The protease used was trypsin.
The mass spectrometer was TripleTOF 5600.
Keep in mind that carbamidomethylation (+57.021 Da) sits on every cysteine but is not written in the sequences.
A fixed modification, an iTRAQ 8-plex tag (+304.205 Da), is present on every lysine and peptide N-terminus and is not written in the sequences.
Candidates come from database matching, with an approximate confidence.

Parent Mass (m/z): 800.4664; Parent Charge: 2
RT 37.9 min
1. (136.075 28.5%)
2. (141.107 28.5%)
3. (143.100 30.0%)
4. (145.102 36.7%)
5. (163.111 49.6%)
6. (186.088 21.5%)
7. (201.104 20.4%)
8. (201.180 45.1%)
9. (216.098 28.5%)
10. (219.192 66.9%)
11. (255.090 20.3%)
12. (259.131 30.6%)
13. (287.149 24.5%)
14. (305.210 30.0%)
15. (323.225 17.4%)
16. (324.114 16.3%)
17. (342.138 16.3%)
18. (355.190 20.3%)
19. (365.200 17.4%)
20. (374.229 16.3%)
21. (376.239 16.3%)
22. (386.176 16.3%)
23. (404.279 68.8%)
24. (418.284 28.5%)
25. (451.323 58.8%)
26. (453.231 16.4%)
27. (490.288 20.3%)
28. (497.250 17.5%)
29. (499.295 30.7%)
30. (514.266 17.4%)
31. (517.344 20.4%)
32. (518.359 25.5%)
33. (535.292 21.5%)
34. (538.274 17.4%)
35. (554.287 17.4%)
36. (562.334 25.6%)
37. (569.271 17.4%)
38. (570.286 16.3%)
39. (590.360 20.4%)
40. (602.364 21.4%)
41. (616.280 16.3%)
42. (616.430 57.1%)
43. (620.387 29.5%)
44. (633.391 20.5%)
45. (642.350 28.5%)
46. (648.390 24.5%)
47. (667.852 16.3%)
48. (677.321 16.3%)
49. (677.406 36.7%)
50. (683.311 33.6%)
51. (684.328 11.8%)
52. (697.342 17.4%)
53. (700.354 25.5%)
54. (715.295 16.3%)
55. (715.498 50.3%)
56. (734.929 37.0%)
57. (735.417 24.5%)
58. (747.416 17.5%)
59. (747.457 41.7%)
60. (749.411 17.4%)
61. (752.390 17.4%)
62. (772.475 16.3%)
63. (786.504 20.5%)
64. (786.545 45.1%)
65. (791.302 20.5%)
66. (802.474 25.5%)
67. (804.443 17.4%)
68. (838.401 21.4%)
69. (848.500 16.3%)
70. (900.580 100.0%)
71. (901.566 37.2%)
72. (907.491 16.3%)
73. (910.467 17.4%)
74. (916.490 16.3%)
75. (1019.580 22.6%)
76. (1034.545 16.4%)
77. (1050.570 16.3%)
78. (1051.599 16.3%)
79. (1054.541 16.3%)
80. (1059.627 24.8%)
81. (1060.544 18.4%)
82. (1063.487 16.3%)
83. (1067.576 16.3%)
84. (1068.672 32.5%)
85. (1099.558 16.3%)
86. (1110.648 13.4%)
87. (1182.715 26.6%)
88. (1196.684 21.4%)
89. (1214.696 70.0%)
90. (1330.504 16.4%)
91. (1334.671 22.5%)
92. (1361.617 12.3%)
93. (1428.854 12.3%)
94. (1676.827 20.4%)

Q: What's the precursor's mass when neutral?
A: Evaluating 2 × (m/z − 1.00728) gives 1598.918 Da.

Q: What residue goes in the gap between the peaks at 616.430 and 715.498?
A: The distance between the peaks is 99.068, which fits the residue mass of valine (V), 99.068.

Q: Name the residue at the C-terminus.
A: L/I, that is, leucine or isoleucine.

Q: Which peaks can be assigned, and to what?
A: 700.354 is y7, 1196.684 is y12, 404.279 is b1, 616.430 is b3, 715.498 is b4, 786.545 is b5, 900.580 is b6, 1068.672 is b8, 1182.715 is b9, 514.266 is y5-H2O, 305.210 is cleaved tag

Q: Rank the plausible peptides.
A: VLVVANPANTNAL
Assignment confidence: 99%
Runners-up: none

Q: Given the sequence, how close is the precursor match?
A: Error in ppm: -7.3 (calculated m/z 800.4722).

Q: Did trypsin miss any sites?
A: No.